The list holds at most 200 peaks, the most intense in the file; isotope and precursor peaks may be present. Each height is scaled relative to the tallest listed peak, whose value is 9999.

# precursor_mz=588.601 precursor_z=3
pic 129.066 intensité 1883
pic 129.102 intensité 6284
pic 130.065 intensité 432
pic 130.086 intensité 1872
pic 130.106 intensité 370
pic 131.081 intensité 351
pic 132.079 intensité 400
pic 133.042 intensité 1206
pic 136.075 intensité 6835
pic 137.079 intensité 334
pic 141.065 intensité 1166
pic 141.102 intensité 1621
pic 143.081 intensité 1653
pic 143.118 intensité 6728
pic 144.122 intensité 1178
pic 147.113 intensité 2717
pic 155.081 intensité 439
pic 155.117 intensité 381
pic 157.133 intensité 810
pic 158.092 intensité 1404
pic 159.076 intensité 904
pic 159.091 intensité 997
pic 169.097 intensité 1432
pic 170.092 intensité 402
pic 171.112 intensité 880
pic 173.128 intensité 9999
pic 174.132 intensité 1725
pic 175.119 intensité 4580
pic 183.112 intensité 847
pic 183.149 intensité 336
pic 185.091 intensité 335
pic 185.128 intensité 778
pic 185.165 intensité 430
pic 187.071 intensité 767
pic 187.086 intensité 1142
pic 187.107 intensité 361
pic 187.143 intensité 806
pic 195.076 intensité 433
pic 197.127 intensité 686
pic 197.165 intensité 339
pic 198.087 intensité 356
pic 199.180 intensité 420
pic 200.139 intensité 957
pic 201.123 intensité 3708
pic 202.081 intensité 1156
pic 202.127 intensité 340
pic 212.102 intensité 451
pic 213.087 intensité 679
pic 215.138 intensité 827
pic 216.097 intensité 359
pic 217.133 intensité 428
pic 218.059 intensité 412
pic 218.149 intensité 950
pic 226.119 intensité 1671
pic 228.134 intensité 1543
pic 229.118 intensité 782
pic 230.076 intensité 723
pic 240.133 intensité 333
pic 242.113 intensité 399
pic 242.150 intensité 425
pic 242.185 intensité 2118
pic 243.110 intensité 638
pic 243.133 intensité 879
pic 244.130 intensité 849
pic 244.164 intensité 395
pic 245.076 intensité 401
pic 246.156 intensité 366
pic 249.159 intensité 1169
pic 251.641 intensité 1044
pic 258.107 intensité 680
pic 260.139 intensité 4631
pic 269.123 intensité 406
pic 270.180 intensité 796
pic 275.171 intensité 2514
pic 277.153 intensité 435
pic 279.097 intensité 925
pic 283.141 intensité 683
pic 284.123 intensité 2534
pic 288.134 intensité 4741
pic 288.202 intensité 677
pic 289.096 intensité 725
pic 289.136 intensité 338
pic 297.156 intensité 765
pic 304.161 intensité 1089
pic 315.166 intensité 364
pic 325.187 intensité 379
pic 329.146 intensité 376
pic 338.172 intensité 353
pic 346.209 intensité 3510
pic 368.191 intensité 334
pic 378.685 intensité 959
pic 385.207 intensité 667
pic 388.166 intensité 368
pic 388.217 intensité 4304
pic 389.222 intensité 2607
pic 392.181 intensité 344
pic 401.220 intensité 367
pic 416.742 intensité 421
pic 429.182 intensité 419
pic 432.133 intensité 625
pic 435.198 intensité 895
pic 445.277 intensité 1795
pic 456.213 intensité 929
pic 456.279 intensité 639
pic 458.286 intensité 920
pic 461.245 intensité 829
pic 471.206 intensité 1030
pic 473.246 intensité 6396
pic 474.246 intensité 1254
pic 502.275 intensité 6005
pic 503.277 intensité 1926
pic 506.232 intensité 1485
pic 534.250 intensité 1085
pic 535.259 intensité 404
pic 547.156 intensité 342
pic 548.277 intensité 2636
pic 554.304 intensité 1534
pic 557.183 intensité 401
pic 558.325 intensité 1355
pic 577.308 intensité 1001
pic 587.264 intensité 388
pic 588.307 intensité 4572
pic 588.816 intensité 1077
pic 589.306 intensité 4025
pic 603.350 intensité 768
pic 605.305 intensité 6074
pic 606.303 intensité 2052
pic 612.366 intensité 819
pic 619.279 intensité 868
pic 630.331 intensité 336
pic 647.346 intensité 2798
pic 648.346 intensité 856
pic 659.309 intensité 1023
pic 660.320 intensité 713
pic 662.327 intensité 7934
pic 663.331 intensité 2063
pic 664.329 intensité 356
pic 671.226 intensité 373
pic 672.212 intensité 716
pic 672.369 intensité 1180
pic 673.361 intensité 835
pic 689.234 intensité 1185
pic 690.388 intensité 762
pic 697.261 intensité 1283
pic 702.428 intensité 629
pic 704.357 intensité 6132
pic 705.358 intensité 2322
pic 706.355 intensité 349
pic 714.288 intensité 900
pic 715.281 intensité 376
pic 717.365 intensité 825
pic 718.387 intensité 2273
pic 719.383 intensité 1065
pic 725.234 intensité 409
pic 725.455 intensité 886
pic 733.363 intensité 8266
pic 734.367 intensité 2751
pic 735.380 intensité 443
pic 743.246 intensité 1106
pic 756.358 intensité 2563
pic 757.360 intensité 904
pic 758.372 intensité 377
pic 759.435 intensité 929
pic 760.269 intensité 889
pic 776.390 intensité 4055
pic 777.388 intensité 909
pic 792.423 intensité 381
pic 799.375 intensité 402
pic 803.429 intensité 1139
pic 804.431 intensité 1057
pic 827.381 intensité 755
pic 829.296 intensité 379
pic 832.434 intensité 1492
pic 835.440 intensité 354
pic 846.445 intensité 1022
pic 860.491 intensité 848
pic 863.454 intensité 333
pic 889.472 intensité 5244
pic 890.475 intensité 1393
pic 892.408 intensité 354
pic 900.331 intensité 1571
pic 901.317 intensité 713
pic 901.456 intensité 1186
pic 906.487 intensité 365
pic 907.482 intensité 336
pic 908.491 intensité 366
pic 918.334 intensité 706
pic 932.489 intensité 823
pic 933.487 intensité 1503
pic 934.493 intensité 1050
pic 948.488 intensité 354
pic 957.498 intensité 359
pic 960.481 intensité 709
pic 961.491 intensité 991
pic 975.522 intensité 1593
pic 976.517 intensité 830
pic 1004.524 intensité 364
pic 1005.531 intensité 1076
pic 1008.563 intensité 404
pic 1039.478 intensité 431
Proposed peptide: AADNSDDAASIAGC[Carbamidomethyl]VAGAK, 99%
PTMs: carbamidomethylation on C14; Monoisotopic mass: 1762.7792 Da; Explained intensity: 27%; Bond coverage: 14 of 18; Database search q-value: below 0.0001; Neutral mass: 1762.781 Da
Matched peaks: 733.363 = y8; 662.327 = y7; 129.102 = y1-18; 605.305 = y6; 201.123 = y2-17; 346.209 = y4; 734.367 = y8 M+1; 147.113 = y1; 275.171 = y3; 663.331 = y7 M+1; 606.303 = y6 M+1; 130.086 = y1-17; 445.277 = y5; 143.081 = b2; 900.331 = b10-18; 228.134 = internal VAG; 933.487 = y10; 133.042 = imm. C(cam); 689.234 = b7; 743.246 = b8-17; 934.493 = y10 M+1; 846.445 = y9; 200.139 = y2-18; 218.149 = y2; 760.269 = b8; 289.096 = internal AGC[Carbamidomethyl]; 672.212 = b7-17; 901.317 = b10-17; 918.334 = b10; 258.107 = b3; 432.133 = internal DNSD; 242.150 = internal IAG; 557.183 = b6-17; 671.226 = b7-18; 130.106 = y1-18 M+1; 388.166 = internal AGC[Carbamidomethyl]V; 1004.524 = y11; 664.329 = y7 M+2; 202.127 = y2-17 M+1
Likely also present: TWIEVSGASAR (2+, m/z 588.80): 175.119 = y1; 246.156 = y2; 288.134 = b2; 401.220 = b3; 461.245 = y5; 548.277 = y6; 647.346 = y7; 776.390 = y8; 889.472 = y9

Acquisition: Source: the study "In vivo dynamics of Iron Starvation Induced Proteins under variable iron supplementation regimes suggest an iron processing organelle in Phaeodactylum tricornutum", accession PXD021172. Source organism: Phaeodactylum tricornutum. Experimental condition: material: cells. The proteins underwent trypsin digestion. For these measurements the instrument was Q Exactive Plus.